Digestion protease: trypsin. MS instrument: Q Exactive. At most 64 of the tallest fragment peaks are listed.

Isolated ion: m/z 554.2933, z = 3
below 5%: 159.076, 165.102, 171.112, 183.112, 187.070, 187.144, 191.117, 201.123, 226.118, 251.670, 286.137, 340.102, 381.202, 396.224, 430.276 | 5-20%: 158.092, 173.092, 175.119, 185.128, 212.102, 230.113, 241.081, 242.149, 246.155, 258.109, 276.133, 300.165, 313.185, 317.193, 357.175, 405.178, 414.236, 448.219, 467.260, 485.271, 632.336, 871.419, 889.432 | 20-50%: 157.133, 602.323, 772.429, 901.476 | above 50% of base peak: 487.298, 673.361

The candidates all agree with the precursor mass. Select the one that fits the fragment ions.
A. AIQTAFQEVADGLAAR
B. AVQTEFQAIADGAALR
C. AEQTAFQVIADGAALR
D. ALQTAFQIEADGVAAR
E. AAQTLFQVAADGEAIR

A fits best.

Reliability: 99%
Ions assigned:
m/z 175.119: y1 +R
m/z 246.155: y2 +A
m/z 317.193: y3 +A
m/z 430.276: y4 +L
m/z 487.298: y5 +G
m/z 602.323: y6 +D
m/z 673.361: y7 +A
m/z 772.429: y8 +V
m/z 901.476: y9 +E
m/z 185.128: b2 +AI
m/z 313.185: b3 +Q
m/z 414.236: b4 +T
m/z 485.271: b5 +A
m/z 632.336: b6 +F
m/z 889.432: b8 +QE
m/z 158.092: y1-NH3
m/z 300.165: y3-NH3
m/z 396.224: b4-H2O
m/z 467.260: b5-H2O
m/z 871.419: b8-H2O
m/z 157.133: a2
m/z 159.076: internal AD-CO
m/z 171.112: internal VA
m/z 173.092: internal TA
m/z 187.070: internal AD
m/z 212.102: internal QT-H2O
m/z 230.113: internal QT
m/z 242.149: internal IQ
m/z 258.109: internal QE
m/z 276.133: internal FQ
m/z 286.137: internal VAD
m/z 357.175: internal QEV
m/z 405.178: internal FQE
m/z 448.219: internal QTAF